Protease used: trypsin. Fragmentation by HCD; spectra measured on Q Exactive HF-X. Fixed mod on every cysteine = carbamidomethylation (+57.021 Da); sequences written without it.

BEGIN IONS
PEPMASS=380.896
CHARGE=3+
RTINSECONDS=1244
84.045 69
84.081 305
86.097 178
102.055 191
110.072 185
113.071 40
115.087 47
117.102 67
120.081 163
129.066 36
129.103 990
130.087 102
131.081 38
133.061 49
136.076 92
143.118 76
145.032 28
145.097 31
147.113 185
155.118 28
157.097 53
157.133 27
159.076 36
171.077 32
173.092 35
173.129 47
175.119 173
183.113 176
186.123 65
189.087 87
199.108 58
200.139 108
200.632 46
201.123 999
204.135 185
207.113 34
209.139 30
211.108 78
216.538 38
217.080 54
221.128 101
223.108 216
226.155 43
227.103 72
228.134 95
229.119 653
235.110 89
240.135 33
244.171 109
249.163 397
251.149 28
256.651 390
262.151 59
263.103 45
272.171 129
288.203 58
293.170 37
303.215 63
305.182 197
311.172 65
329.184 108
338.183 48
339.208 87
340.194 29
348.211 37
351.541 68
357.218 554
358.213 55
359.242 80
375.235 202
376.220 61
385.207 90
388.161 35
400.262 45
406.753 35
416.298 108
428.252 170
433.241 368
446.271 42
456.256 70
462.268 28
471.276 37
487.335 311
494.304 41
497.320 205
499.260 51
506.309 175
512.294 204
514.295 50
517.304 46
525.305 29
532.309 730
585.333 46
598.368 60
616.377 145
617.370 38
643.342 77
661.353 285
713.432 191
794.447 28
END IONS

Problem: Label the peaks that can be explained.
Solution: y1 +K 147.113, y2 +R 303.215, y3 +I 416.298, y4 +A 487.335, y4 2+ 244.171, y5 +E 616.377, y6 +P 713.432, y6 2+ 357.218, y7 2+ +V 406.753, y8 2+ +E 471.276, b2 +AK 200.139, b3 +E 329.184, b4 +V 428.252, b5 +P 525.305, y1-H2O 129.103, y1-NH3 130.087, y5-H2O 598.368, y6-H2O 2+ 348.211, y8-H2O 2+ 462.268, b2-NH3 183.113, b3-H2O 311.172, E-H2O immonium 84.045, K-NH3 immonium 84.081, L/I immonium 86.097, E immonium 102.055

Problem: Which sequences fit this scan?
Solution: AKEVPEAIRK (0.99)
Apparently also in the isolation window: VEVGATGK, charge 2, m/z 380.71; its peaks: y2 204.135, b2 229.119, y3 305.182, y4 376.220, b4 385.207, y5 433.241, y6 532.309, y7 661.353